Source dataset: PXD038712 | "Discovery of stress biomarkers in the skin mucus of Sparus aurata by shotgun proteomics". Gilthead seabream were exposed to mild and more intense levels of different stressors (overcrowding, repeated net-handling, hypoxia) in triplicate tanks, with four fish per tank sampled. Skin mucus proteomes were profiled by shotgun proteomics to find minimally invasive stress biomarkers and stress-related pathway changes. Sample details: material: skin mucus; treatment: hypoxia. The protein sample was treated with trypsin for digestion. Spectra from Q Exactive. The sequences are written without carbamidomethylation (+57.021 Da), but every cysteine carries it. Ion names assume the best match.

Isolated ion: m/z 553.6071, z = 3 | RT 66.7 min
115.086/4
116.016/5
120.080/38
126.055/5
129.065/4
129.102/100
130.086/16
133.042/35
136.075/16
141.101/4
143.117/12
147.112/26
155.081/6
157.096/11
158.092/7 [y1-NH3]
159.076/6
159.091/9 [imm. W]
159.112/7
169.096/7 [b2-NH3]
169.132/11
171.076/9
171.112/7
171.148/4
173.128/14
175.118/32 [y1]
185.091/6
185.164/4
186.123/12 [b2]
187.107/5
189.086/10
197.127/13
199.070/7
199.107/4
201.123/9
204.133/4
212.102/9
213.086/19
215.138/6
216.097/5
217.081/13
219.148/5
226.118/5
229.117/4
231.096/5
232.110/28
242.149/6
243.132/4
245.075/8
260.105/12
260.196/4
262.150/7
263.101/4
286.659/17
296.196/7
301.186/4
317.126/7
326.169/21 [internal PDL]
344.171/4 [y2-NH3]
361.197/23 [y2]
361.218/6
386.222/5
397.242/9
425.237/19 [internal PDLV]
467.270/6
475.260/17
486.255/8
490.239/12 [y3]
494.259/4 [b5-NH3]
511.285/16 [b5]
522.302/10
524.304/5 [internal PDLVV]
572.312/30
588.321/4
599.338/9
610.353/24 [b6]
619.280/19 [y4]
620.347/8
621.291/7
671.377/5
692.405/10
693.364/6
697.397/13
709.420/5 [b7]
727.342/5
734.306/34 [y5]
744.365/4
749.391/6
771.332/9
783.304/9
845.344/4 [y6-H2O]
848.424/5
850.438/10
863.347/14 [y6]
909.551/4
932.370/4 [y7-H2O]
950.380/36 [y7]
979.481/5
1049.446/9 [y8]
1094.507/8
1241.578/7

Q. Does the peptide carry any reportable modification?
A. None.

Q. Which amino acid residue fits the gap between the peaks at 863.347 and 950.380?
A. The residue mass of serine (S) is 87.032, which matches the gap of 87.033.

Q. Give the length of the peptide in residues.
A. A total of 14 residues.

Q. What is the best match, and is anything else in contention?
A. GKPDLVVSEDEEWR - 0.98